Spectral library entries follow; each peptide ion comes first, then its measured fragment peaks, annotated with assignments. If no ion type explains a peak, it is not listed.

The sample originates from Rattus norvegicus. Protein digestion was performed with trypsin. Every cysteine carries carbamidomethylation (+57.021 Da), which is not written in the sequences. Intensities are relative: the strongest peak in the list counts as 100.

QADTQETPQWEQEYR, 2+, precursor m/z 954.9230
175.119,"18.1" y1
595.285,"14.6" y4
724.326,"11.9" y5
910.407,"17.0" y6
945.918,"15.6" p-H2O++
1135.516,"100.0" y8
1236.560,"34.3" y9
1347.600,"9.9" y10-H2O
1365.604,"29.0" y10
1709.726,"9.5" y13
Assignment confidence: 0.99

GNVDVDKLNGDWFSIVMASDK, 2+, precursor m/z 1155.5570
172.072,"49.1" b2
244.130,"13.6" y2-H2O
262.140,"29.0" y2
271.140,"26.4" b3
349.172,"59.9" y3
386.168,"54.5" b4
420.210,"62.9" y4
485.236,"26.0" b5
551.250,"100.0" y5
650.318,"70.2" y6
823.428,"31.6" b8-H2O
841.439,"51.8" b8
850.433,"33.9" y8
997.500,"29.3" y9
1127.529,"27.3" b11
1183.586,"40.6" y10
1355.634,"34.0" y12
1469.677,"59.3" y13
1582.746,"26.0" y14
Assignment confidence: 0.99

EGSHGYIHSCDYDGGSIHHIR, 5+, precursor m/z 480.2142
175.119,"30.6" y1
213.134,"2.6" y3++
223.155,"3.0" IH-CO internal
225.098,"5.8" SH internal
230.077,"3.0" DGG internal
251.150,"7.1" IH internal
275.125,"7.2" HH internal
281.664,"40.1" y4++
288.202,"23.4" y2
317.107,"4.2" DGGS internal
363.097,"8.0" SCD internal
381.721,"9.9" y6++
393.152,"15.3" b4-H2O
408.236,"7.2" y3-NH3
410.232,"10.4" y7++
425.261,"67.7" y3
432.193,"20.2" b8-H2O++
438.743,"33.6" y8++
450.174,"11.2" b5-H2O
475.708,"13.0" b9-H2O++
487.252,"10.2" y9-H2O++
496.257,"14.6" y9++
500.155,"15.1" HSCD internal
545.296,"5.1" y4-NH3
555.726,"6.1" b10-H2O++
556.227,"6.2" b10-H2O++ isotope
562.320,"68.2" y4
613.237,"100.0" b6-H2O
622.242,"4.3" b11++
675.404,"14.1" y5
726.320,"31.2" b7-H2O
863.379,"10.7" b8-H2O
Assignment confidence: 0.99